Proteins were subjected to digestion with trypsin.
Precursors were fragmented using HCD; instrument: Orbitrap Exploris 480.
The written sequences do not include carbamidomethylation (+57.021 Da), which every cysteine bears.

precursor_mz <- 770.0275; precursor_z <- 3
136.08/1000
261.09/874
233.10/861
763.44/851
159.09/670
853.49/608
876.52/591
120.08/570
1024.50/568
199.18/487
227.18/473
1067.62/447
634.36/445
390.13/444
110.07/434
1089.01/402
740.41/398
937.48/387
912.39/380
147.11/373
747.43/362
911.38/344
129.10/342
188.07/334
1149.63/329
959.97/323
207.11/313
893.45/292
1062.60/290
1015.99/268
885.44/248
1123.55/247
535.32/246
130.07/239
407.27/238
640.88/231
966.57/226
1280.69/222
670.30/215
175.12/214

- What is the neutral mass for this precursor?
  It is 2307.061 Da, since (m/z − 1.00728) × 3 gives that value.

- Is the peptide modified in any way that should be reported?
  None to report.

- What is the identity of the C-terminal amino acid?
  K, lysine.

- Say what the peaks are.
  immonium H (110.07), immonium F (120.08), y1-H2O (129.10), y1 (147.11), immonium W (159.09), a2 (233.10), b2 (261.09), b3 (390.13), y3 (407.27), y4 (535.32), y6 (763.44), y7 (876.52), y14-H2O²⁺ (885.44), y15²⁺ (959.97), y16-NH3²⁺ (1015.99), y16²⁺ (1024.50), y8 (1062.60), y17²⁺ (1089.01), y9 (1149.63)

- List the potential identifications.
  MEEMQQHNMSWIEVQFLK
Probability: 0.99

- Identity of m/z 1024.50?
  Identity of m/z 1024.50: y16²⁺ - the last 16 residues (EMQQHNMSWIEVQFLK), charge 2+.

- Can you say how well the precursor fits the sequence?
  By calculation the m/z is 770.0235, which means an error of +5.2 ppm.

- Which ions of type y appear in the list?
  y1, y3, y4, y6, y7, y8, y9, y15, y16 and y17.

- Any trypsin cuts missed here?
  Count: 0.